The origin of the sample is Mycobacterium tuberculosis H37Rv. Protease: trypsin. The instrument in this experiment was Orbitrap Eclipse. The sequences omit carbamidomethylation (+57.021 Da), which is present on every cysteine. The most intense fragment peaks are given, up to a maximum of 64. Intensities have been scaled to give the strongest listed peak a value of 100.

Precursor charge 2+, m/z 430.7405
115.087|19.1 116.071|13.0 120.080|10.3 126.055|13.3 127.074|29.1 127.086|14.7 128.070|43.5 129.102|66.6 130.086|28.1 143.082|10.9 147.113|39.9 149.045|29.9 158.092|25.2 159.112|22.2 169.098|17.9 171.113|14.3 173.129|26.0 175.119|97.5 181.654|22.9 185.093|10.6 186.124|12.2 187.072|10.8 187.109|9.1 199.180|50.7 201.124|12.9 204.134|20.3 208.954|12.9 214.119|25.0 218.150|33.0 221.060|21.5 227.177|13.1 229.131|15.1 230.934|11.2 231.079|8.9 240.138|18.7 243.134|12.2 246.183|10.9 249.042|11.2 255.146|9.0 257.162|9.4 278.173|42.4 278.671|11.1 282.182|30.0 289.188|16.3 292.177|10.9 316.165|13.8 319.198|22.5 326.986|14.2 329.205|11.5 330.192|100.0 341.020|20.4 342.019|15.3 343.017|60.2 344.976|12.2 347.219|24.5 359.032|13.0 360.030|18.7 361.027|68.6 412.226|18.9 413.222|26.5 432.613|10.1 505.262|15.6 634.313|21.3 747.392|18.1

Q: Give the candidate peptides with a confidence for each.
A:
* LLEGETAK 0.99

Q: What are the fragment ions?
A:
129.10,y(1)-18
130.09,y(1)-17
147.11,y(1)
199.18,a(2)
201.12,y(2)-17
218.15,y(2)
227.18,b(2)
319.20,y(3)
505.26,y(5)
747.39,y(7)